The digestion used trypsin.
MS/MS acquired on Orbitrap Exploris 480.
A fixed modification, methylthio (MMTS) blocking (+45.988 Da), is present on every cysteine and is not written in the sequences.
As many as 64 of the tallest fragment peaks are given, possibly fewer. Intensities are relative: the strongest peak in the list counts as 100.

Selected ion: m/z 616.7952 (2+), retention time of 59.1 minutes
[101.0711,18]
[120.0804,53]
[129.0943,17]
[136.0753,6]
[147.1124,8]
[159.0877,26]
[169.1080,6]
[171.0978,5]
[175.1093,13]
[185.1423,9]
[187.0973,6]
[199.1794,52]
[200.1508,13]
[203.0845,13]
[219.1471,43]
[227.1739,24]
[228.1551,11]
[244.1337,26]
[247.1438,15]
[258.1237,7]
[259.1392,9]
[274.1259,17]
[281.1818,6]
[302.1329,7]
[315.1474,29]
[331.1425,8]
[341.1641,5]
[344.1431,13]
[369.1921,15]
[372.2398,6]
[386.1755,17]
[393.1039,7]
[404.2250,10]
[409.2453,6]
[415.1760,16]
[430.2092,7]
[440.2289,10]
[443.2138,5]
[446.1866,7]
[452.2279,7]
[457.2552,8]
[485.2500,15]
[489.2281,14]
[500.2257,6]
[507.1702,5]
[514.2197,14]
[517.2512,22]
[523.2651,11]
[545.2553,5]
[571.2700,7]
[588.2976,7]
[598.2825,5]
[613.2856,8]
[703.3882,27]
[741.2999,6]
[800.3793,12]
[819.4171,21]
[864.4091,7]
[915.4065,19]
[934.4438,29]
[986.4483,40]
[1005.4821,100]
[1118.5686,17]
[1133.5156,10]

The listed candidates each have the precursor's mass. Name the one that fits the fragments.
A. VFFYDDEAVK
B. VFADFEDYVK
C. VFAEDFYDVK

VFADFEDYVK, labeled B. Compare the matched b and y ions: 4 for A, 7 for B and 5 for C.

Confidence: high, 99%
Annotated peaks:
* 147.1124 = y1 +K
* 409.2453 = y3 +YV
* 800.3793 = y6 +FED
* 915.4065 = y7 +D
* 986.4483 = y8 +A
* 1133.5156 = y9 +F
* 247.1438 = b2 +VF
* 219.1471 = a2
* 507.1702 = int(DFED)
* 120.0804 = immonium F
* 136.0753 = immonium Y